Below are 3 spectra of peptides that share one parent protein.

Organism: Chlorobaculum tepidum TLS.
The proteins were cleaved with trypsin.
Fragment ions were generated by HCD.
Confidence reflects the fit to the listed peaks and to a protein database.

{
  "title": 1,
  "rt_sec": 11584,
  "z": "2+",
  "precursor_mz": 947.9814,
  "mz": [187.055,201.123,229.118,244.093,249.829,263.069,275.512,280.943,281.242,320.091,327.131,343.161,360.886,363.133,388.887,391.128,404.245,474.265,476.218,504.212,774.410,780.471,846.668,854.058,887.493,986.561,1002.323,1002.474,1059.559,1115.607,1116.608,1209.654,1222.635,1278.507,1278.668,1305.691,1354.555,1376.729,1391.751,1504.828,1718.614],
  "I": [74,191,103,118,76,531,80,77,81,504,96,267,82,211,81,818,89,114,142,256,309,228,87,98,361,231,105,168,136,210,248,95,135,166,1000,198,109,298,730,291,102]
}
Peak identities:
474.265 → y4
774.410 → y7
887.493 → y8
986.561 → y9
1115.607 → y10
1278.668 → y11
1391.751 → y12
1504.828 → y13
263.069 → b2
320.091 → b3
391.128 → b4
504.212 → b5
327.131 → b4-CH4SO
363.133 → a4
476.218 → a5
201.123 → int. LS
229.118 → int. EV
244.093 → int. DGA
1116.608 → y10 M+1
Rank 1: M[Oxidation]DGAIIYEVLSNVGLER
Chance of being right: 99%

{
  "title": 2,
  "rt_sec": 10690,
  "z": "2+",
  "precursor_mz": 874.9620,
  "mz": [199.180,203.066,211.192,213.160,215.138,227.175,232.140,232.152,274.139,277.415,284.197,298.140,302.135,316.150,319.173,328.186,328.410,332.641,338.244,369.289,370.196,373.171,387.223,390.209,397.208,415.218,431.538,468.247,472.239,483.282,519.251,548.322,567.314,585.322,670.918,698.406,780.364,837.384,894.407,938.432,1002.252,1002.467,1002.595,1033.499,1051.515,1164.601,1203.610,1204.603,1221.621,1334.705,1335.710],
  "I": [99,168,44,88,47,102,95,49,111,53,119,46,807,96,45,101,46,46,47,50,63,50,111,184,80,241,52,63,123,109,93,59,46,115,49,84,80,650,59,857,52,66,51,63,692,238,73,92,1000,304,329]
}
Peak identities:
232.140 → y2
319.173 → y3
390.209 → y4
519.251 → y5
780.364 → y7
837.384 → y8
938.432 → y9
1051.515 → y10
1164.601 → y11
1221.621 → y12
1334.705 → y13
203.066 → b2
302.135 → b3
415.218 → b4
585.322 → b6
698.406 → b7
1033.499 → y10-H2O
1203.610 → y12-H2O
1204.603 → y12-NH3
397.208 → b4-H2O
567.314 → b6-H2O
274.139 → a3
387.223 → a4
199.180 → int. LL-CO
213.160 → int. VL
215.138 → int. LT
227.175 → int. LL
284.197 → int. LLG
328.186 → int. DVL
1335.710 → y13 M+1
Rank 1: SDVLLGLLTGNFEASGR
Chance of being right: 99%

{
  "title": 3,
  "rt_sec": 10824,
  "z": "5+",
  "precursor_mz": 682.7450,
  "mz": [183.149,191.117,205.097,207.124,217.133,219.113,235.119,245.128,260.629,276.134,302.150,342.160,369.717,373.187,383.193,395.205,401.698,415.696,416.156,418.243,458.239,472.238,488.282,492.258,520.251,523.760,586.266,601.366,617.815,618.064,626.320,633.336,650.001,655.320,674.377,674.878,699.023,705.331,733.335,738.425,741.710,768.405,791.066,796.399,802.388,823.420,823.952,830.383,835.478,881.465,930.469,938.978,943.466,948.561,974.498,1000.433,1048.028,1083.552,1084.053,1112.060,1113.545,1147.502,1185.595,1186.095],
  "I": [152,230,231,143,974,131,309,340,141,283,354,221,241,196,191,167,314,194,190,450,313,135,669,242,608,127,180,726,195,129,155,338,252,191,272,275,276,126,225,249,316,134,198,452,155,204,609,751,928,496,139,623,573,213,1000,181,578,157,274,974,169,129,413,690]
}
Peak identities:
488.282 → y4
601.366 → y5
738.425 → y6
369.717 → y6^2
835.478 → y7
418.243 → y7^2
948.561 → y8
674.377 → y11^2
823.952 → y14^2
881.465 → y15^2
938.978 → y16^2
626.320 → y16^3
974.498 → y17^2
650.001 → y17^3
1048.028 → y18^2
699.023 → y18^3
1083.552 → y19^2
1112.060 → y20^2
741.710 → y20^3
1185.595 → y21^2
633.336 → b6
796.399 → b7
943.466 → b8
472.238 → b8^2
930.469 → y16-NH3^2
183.149 → a2
768.405 → a7
191.117 → int. AF-CO
205.097 → int. FG
207.124 → int. PH-CO
217.133 → int. FP-CO
219.113 → int. AF
235.119 → int. PH
245.128 → int. FP
276.134 → int. FGA
302.150 → int. PFG
373.187 → int. PFGA
383.193 → int. PGID
416.156 → int. DHY
520.251 → int. PGIDH
674.878 → y11^2 M+1
1084.053 → y19^2 M+1
1186.095 → y21^2 M+1
Rank 1: LPGIDHYFPFGAFADDALDRNELPHIALER
Chance of being right: 99%

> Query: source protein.
Hydrolase, haloacid dehalogenase-like family (CT1708, Q8KBS5).

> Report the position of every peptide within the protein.
MDGAIIYEVLSNVGLER (48-64), SDVLLGLLTGNFEASGR (108-124), LPGIDHYFPFGAFADDALDRNELPHIALER (129-158).

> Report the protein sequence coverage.
64 of 233 residues; coverage 27%.